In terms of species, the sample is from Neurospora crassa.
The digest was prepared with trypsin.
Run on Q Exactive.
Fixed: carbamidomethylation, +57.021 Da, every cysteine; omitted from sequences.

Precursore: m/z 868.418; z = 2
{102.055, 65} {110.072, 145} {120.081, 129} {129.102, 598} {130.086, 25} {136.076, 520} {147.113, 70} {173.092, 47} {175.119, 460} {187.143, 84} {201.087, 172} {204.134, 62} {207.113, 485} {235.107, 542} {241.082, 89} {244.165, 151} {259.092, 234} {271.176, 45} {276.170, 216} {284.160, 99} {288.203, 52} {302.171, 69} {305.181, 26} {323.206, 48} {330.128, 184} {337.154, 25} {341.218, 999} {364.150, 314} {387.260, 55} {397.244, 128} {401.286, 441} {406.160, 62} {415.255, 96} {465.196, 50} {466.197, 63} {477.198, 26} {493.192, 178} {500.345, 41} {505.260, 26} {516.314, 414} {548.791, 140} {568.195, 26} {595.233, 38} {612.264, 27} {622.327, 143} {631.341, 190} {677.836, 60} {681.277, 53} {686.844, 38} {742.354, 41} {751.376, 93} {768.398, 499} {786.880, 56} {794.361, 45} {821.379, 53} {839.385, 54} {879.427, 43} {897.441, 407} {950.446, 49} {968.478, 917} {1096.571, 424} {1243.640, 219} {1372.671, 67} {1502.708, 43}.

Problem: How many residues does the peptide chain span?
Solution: Number of residues: 14.

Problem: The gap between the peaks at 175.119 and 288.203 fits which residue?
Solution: The peaks are 113.084 apart, matching leucine or isoleucine (L/I) with residue mass 113.084.

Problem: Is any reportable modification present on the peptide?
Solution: None to report.

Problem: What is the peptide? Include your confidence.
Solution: YAEEFKAEHDDLIR (confidence 0.99)

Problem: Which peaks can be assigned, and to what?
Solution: 102.055 imm E, 110.072 imm H, 120.081 imm F, 136.076 imm Y, 173.092 internal AE-CO, 175.119 y1, 201.087 internal AE, 207.113 a2, 235.107 b2, 241.082 internal EE-H2O, 259.092 internal EE, 271.176 y2-NH3, 276.170 internal FK, 288.203 y2, 330.128 internal AEE, 364.150 b3, 401.286 y3, 406.160 internal EEF, 465.196 a4, 477.198 internal AEEF, 493.192 b4, 516.314 y4, 548.791 y9 2+, 622.327 y10 2+, 631.341 y5, 677.836 y11-H2O 2+, 686.844 y11 2+, 742.354 y12-H2O 2+, 768.398 y6, 786.880 y13 2+, 821.379 b7-H2O, 839.385 b7, 879.427 y7-H2O, 897.441 y7, 968.478 y8, 1096.571 y9, 1243.640 y10, 1372.671 y11

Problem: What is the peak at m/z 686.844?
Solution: Ion: y11 2+. m/z: 686.844. Corresponds to the last 11 residues (EFKAEHDDLIR), charge 2+.